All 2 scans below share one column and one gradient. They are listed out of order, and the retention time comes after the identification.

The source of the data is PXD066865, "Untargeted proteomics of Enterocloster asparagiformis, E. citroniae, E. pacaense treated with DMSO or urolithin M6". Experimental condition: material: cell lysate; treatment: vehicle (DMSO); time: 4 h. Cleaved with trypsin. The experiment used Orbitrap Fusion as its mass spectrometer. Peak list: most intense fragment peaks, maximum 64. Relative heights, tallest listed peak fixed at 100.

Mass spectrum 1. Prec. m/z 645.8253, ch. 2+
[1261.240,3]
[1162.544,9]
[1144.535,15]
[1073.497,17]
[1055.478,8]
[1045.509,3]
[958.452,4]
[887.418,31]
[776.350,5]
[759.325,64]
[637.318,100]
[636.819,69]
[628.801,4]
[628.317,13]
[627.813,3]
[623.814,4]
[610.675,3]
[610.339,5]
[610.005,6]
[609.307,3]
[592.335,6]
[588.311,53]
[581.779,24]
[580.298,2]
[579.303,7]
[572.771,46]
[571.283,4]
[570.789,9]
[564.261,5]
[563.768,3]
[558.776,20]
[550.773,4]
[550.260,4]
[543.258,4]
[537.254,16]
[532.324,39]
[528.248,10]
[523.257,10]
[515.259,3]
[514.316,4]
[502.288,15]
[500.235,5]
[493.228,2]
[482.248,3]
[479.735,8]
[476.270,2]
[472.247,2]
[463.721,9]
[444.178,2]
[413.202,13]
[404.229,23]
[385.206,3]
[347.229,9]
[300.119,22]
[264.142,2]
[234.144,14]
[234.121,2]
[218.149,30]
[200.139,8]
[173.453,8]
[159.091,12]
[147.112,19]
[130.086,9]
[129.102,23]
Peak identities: y1+ 147.11 | y2+ 218.15 | y3+ 404.23 | y4+ 532.32 | y8++ 502.29 | y10++ 588.31 | b4+ 444.18 | b7+ 759.33 | b8+ 887.42 | b9+ 1073.50 | b9++ 537.25 | b10+ 1144.54 | b10++ 572.77 | y1-H2O+ 129.10 | y1-NH3+ 130.09 | y2-H2O+ 200.14 | y4-H2O+ 514.32 | y10-H2O++ 579.30 | b9-H2O+ 1055.48 | b9-H2O++ 528.25 | b10-H2O++ 563.77 | b10-NH3++ 564.26 | a9+ 1045.51 | prec-H2O++ 636.82 | int. DRVT 472.25 | Imm-W 159.09 | prec-H2O++ 13C 637.32
Peptide matches:
  N[+0.9840]GDRVTDKWAK (99%)
Elution time: 44.4 minutes

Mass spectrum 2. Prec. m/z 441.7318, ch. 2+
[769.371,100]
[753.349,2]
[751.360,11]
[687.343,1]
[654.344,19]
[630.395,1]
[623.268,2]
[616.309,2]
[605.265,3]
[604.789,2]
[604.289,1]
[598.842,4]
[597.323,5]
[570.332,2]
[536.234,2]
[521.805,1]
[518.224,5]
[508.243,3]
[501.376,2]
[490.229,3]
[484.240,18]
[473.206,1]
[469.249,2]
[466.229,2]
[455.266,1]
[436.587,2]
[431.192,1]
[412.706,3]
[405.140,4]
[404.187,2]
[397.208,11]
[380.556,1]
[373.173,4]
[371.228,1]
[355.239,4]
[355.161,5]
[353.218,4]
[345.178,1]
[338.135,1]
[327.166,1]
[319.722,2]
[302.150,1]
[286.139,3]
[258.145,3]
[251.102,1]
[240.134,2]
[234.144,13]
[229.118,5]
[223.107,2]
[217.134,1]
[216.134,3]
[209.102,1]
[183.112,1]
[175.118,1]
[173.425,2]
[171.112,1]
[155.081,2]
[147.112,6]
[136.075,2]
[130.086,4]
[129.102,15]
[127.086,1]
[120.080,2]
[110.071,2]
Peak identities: y1+ 147.11 | y2+ 234.14 | y3+ 397.21 | y4+ 484.24 | y5+ 597.32 | y6+ 654.34 | y7+ 769.37 | b2+ 229.12 | b3+ 286.14 | y1-H2O+ 129.10 | y1-NH3+ 130.09 | y2-H2O+ 216.13 | y4-H2O+ 466.23 | y7-H2O+ 751.36 | a3+ 258.15 | int. GL 171.11 | int. SY-CO 223.11 | int. SY 251.10 | int. SYS 338.14 | int. N[+0.9840]GLS 373.17 | Imm-Y 136.08
Peptide matches:
  IN[+0.9840]GLSYSK (99%)
Elution time: 54.5 minutes